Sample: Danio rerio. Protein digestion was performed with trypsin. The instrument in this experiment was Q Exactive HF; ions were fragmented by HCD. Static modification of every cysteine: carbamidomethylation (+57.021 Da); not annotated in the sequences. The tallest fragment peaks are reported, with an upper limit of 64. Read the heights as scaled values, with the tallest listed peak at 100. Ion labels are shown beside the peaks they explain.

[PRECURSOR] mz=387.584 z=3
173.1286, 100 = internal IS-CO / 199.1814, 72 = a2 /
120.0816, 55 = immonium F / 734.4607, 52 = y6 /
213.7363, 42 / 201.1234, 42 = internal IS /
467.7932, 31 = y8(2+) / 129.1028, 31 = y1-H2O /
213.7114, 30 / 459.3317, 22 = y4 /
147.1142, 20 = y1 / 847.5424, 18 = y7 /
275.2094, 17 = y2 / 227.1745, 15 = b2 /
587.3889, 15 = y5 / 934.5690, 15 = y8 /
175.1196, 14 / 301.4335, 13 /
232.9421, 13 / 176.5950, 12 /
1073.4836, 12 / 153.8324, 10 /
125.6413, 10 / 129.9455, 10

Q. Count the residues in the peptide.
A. Number of residues: 10.

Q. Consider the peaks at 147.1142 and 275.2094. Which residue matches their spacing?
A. Between the peaks lies a gap of 128.0952, matching lysine (K), for which the residue mass is 128.0950.

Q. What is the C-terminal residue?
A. Residue: lysine (K).

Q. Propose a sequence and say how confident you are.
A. IISLFQALKK
Certainty: 0.99
Next best: none

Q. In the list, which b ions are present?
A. b2.

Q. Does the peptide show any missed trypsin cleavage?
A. The sequence shows 1: after K9.